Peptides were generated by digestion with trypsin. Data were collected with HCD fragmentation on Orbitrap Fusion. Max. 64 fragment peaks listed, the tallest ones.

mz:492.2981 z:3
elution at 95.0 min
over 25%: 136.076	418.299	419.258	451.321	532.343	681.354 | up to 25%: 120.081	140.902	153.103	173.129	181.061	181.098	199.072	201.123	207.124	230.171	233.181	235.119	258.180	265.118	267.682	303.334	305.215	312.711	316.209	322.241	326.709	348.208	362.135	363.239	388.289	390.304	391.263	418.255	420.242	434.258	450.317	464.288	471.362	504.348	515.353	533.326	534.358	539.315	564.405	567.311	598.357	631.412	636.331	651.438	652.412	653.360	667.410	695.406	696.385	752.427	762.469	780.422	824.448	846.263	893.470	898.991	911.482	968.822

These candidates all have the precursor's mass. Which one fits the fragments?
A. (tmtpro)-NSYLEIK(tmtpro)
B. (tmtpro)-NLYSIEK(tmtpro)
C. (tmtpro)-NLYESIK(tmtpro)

Select C ((tmtpro)-NLYESIK(tmtpro)).

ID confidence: 0.98
Peak labels: 136.08 -> imm. Y | 173.13 -> internal SI-CO | 201.12 -> internal SI | 305.22 -> tag ion | 391.26 -> a1+ | 419.26 -> b1+ | 451.32 -> y1+ | 504.35 -> a2+ | 532.34 -> b2+ | 564.41 -> y2+ | 651.44 -> y3+ | 667.41 -> a3+ | 695.41 -> b3+ | 762.47 -> y4-H2O+ | 824.45 -> b4+ | 893.47 -> b5-H2O+ | 911.48 -> b5+